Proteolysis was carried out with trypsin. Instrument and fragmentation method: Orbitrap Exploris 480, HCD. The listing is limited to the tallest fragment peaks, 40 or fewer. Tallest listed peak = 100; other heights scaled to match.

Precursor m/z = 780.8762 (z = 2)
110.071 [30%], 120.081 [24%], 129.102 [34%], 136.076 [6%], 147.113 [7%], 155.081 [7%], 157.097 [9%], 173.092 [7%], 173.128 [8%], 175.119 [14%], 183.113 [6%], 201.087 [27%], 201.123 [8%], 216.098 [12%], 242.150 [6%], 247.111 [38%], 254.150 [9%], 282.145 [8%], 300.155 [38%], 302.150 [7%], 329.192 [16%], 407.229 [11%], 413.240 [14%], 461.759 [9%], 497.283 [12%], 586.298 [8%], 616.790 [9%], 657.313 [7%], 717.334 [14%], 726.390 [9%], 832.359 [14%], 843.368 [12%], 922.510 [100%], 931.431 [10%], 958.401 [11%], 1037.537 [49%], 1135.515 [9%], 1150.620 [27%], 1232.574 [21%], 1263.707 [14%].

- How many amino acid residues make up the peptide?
  16 residues.

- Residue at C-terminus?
  Arginine, symbol R.

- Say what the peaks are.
  120.08,imm. F
175.12,y1
242.15,b3
302.15,PGF internal
329.19,y3
586.30,y6
616.79,y12++
717.33,y7
832.36,y8
931.43,y9
1135.52,y11
1232.57,b13

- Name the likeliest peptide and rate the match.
  * AGLSPGFVDMGAEPGR - confident

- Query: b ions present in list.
  b3 and b13.

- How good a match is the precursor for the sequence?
  The error is -1.5 ppm, given a calculated m/z of 780.8774.

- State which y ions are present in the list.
  y1, y3, y6, y7, y8, y9, y11 and y12.